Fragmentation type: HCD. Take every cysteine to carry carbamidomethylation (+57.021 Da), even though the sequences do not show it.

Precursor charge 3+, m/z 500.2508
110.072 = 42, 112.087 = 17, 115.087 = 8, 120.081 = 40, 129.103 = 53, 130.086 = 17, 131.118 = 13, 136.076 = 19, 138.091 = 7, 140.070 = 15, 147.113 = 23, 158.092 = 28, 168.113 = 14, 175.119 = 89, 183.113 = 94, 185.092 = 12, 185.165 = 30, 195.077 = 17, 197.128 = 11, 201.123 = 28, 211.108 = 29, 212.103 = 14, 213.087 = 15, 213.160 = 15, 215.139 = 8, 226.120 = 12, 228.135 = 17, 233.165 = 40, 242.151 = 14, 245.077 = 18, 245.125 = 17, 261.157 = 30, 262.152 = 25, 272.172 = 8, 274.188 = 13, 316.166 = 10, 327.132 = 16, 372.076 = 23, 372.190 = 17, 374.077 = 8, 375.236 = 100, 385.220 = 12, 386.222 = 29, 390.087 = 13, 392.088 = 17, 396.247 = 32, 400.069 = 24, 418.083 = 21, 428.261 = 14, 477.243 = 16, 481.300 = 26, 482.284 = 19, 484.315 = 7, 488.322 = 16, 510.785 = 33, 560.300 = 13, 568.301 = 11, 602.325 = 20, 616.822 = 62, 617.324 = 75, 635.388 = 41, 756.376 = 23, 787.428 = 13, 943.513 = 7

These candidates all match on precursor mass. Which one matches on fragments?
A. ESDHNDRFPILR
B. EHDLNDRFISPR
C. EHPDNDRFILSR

EHPDNDRFILSR, listed as C. b and y ions with a match: 1 for A, 3 for B and 9 for C.

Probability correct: 99%
Peaks accounted for:
110.072 → imm(H)
112.087 → imm(R-NH3)
120.081 → imm(F)
158.092 → y1-NH3
175.119 → y1
245.125 → y2-NH3
262.152 → y2
327.132 → int PDN
375.236 → y3
396.247 → y6++
488.322 → y4
510.785 → y8++
568.301 → y9++
616.822 → y10++
617.324 → y10++ isotope
635.388 → y5